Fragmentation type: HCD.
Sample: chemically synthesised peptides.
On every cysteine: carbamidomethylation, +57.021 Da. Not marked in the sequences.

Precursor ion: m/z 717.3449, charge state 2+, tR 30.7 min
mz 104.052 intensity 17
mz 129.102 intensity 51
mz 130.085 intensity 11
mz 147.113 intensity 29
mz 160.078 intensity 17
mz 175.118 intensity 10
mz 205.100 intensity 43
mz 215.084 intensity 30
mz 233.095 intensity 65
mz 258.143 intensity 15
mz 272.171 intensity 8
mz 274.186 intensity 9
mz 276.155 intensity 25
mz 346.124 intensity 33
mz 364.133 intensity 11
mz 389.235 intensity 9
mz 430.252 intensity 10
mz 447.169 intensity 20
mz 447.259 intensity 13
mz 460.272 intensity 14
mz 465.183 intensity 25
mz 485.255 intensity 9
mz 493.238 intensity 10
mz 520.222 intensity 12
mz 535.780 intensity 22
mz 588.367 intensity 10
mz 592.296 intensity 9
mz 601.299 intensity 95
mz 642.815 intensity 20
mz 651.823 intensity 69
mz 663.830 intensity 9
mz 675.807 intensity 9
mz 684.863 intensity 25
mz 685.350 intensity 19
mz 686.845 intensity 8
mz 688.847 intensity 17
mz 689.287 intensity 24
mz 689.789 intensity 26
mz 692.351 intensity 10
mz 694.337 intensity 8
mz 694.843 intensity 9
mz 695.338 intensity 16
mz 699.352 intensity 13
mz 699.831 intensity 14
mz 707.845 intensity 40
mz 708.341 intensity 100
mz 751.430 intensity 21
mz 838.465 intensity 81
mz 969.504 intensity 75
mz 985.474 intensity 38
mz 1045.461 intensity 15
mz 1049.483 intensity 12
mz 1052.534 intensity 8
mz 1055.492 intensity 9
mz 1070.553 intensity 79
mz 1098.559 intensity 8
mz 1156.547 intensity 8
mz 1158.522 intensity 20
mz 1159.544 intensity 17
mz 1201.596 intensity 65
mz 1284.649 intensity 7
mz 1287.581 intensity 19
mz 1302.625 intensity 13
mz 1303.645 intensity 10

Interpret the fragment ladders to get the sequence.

The precursor has m/z 717.3449 and charge 2+, which gives a neutral mass of 1432.675 Da.

From a start of water plus a proton (19.018), the y ions read from the C-terminal end:
y1 147.113: +128.095 = K
y2 276.155: +129.042 = E
y3 389.235: +113.080 = L/I
y4 460.272: +71.037 = A
y5 588.367: +128.095 = K
y6 751.430: +163.063 = Y
y7 838.465: +87.035 = S
y8 969.504: +131.039 = M
y9 1070.553: +101.049 = T
y10 1201.596: +131.043 = M
y11 1302.625: +101.029 = T
From: last y ion; to: whole peptide (MH+); difference: 131.06 = M

b ions: N-terminus first, starting mass one proton (1.007):
b2 233.095: +232.088 = a gap (could be M + T, in either order)
b3 364.133: +131.038 = M
b4 465.183: +101.050 = T
b? 1045.461: +580.278 = an unread stretch
b? 1287.581: +242.120 = a gap (could be E + L/I, or K + N, or N + Q, in either order)
(MH+ - H2O) less the final b ion: 128.09 = K

The matching sequence is MTMTMSYKAIEK, which has a calculated mass of 1432.676 Da. Caveat: nothing in these steps tells L from I.

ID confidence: 99%
Interpreted peaks:
147.113	y1+ +K
276.155	y2+ +E
389.235	y3+ +I
460.272	y4+ +A
588.367	y5+ +K
751.430	y6+ +Y
838.465	y7+ +S
969.504	y8+ +M
485.255	y8++
1070.553	y9+ +T
535.780	y9++
1201.596	y10+ +M
601.299	y10++
1302.625	y11+ +T
651.823	y11++
233.095	b2+ +MT
364.133	b3+ +M
465.183	b4+ +T
1045.461	b9+
1158.522	b10+ +I
1287.581	b11+ +E
129.102	y1-H2O+
130.085	y1-NH3+
258.143	y2-H2O+
1052.534	y9-H2O+
592.296	y10-H2O++
1284.649	y11-H2O+
642.815	y11-H2O++
215.084	b2-H2O+
346.124	b3-H2O+
447.169	b4-H2O+
205.100	a2+
708.341	precursor-H2O++
104.052	imm(M)